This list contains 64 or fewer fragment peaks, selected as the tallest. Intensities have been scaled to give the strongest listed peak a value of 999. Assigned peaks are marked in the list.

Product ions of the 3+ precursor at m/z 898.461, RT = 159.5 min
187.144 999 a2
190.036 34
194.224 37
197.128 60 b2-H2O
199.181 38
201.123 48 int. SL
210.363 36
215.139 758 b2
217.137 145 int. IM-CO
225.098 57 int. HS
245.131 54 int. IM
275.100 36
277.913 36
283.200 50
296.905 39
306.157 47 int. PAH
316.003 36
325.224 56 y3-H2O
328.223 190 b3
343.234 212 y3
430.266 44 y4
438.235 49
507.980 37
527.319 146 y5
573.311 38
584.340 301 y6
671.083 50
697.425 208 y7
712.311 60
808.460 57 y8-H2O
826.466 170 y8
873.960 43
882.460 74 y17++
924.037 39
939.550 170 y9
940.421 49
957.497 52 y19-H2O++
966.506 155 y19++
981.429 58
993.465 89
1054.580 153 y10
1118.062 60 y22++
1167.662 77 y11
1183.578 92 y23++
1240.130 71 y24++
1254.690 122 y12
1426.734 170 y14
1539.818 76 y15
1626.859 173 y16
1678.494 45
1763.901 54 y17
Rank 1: TLIMSTDPAHSLGDSLDIELGPSPVK (0.99)
Mods: none
Molecular formula: C117H193N29O41S
Calculated mass: 2692.3629 Da
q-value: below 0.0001
Taxon: Chlorobaculum tepidum
Measured neutral mass: 2692.361 Da
Residues the ladder does not order: T1-L2, S5-D7, P8-A9, G13-D14, P24-K26

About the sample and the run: Sample source (organism): Chlorobaculum tepidum TLS. Sample conditions: material: whole cell lysate; time: 20 hours post incubation. The digestion used trypsin. These are HCD spectra.